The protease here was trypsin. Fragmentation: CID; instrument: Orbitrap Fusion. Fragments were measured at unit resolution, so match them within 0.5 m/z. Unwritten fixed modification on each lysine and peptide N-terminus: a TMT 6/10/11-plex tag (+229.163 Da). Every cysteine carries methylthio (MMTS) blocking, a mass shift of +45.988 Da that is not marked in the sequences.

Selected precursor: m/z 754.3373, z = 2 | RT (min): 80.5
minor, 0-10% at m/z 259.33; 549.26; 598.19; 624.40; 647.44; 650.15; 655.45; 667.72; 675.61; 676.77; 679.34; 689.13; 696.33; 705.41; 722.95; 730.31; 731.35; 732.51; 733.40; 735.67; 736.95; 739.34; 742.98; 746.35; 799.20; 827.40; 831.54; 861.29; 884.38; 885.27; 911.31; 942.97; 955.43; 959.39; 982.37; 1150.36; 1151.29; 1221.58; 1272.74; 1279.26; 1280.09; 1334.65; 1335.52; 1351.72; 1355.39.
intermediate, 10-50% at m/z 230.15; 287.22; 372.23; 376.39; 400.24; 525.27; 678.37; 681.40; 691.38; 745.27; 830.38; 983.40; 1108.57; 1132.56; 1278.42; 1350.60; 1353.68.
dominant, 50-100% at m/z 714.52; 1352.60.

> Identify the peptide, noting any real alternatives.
{"GICECGVCK": "very high"}

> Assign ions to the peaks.
m/z 259.33: a1
m/z 287.22: b1
m/z 372.23: a2
m/z 376.39: y1
m/z 400.24: b2
m/z 525.27: y2
m/z 549.26: b3
m/z 624.40: y3
m/z 678.37: b4
m/z 679.34: b4 iso1
m/z 681.40: y4
m/z 745.27: p-H2O^2
m/z 827.40: b5
m/z 830.38: y5
m/z 831.54: y5 iso1
m/z 884.38: b6
m/z 885.27: b6 iso1
m/z 955.43: a7
m/z 959.39: y6
m/z 983.40: b7
m/z 1108.57: y7
m/z 1132.56: b8
m/z 1221.58: y8

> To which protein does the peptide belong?
Integrin beta-1 (ITGB1, P05556), residues 611 to 619.